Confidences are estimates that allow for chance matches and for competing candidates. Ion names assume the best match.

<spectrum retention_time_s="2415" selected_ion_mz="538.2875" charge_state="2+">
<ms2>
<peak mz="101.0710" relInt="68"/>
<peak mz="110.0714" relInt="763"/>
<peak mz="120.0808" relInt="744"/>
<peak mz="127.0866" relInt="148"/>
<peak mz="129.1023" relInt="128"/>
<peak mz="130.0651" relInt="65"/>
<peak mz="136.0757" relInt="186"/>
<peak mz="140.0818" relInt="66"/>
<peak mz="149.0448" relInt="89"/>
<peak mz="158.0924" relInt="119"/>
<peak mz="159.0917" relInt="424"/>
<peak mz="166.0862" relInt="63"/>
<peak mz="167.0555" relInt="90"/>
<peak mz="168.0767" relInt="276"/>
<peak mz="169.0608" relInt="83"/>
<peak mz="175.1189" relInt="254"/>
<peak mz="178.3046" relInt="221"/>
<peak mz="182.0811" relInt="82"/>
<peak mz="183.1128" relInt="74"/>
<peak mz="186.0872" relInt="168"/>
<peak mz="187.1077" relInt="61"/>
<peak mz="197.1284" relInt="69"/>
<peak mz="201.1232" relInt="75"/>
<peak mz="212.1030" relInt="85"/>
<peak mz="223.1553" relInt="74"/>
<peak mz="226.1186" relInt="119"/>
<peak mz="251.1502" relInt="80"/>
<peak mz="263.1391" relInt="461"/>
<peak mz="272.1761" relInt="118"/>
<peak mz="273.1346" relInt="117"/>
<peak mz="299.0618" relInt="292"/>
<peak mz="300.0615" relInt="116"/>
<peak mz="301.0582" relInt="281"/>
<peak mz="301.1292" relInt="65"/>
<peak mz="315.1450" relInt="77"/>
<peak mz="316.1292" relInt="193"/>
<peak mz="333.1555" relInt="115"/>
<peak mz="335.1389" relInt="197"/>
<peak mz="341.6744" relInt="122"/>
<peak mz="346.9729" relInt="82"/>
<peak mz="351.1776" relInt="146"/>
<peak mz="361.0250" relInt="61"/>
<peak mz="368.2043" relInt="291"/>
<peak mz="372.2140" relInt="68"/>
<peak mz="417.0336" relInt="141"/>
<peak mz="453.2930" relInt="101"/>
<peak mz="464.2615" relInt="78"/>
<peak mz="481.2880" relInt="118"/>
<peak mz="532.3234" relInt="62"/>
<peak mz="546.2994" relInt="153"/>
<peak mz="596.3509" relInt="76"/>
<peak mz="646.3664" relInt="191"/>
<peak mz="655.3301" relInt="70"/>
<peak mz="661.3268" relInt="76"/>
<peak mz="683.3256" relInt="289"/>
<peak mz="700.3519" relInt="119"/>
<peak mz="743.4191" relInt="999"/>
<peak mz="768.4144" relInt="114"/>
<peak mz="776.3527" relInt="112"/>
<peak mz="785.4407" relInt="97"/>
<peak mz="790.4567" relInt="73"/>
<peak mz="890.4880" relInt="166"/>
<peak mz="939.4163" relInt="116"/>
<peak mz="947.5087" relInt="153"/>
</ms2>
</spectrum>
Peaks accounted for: 166.0862 y(1)+ +F; 263.1391 y(2)+ +P; 532.3234 y(4)+ +RI; 646.3664 y(5)+ +N; 743.4191 y(6)+ +P; 372.2140 y(6)++; 890.4880 y(7)+ +F; 947.5087 y(8)+ +G; 186.0872 b(2)+ +QG; 333.1555 b(3)+ +F; 700.3519 b(6)+ +PNR; 168.0767 b(2)-H2O+; 169.0608 b(2)-NH3+; 315.1450 b(3)-H2O+; 316.1292 b(3)-NH3+; 683.3256 b(6)-NH3+; 341.6744 b(6)-H2O++; 101.0710 a(1)+; 158.0924 a(2)+; 212.1030 internal PN; 368.2043 internal PNR; 481.2880 internal PNRI; 120.0808 imm(F)
Best match: QGFPNRIPF
Certainty: 99%
Competing matches: none found
Elemental formula: C51H74N14O12; Calculated monoisotopic mass: 1074.5611 Da; Taxon: Scylla paramamosain

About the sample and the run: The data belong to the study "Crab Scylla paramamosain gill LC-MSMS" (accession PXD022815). Sample species: Scylla paramamosain. The digest was prepared with trypsin. The peptide ions were fragmented by HCD; the mass spectrometer was Orbitrap Fusion Lumos.